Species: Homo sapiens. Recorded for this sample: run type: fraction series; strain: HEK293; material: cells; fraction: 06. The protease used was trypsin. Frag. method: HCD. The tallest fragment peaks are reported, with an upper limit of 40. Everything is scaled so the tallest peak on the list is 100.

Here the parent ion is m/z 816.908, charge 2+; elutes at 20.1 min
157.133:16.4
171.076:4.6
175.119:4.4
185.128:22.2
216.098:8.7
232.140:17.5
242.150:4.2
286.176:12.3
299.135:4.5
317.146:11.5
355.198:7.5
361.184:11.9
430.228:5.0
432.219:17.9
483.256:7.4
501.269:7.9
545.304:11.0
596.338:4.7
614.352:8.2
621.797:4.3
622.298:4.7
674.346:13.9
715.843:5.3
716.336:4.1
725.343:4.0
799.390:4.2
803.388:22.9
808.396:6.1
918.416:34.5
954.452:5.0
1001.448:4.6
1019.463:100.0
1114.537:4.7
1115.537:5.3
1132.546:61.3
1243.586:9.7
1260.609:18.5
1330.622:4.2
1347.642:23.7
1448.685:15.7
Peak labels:
y(9)+ 1019.463
y(10)+ 1132.546
y(8)+ 918.416
y(12)+ 1347.642
y(7)+ 803.388
b(2)+ 185.128
y(11)+ 1260.609
y(4)+ 432.219
y(2)+ 232.140
a(2)+ 157.133
y(13)+ 1448.685
y(6)+ 674.346
b(3)+ 286.176
y(3)+ 361.184
internal TSQ 317.146
y(5)+ 545.304
y(11)-NH3+ 1243.586
internal SQ 216.098
b(6)+ 614.352
b(5)+ 501.269
b(4)-H2O+ 355.198
b(5)-H2O+ 483.256
precursor-NH3++ 808.396
y(13)-H2O++ 715.843
y(10)-H2O+ 13C 1115.537
internal LTSQ 430.228
y(11)-NH3++ 622.298
y(10)-H2O+ 1114.537
b(6)-H2O+ 596.338
y(9)-H2O+ 1001.448
internal TSQ-H2O 299.135
y(1)+ 175.119
y(11)-H2O++ 621.797
y(12)-NH3+ 1330.622
internal QL 242.150
y(13)-NH3++ 716.336
Assignment: ALTSQLTDEELAQ[Deamidated]GR (prob. 0.99)
Modified residues: deamidation on Q13
Matched intensity: 97%
Cleavages seen: 13 of 14
Protein: NAD-dependent malic enzyme, mitochondrial (ME2, P23368)
Order taken from the database: A1-L2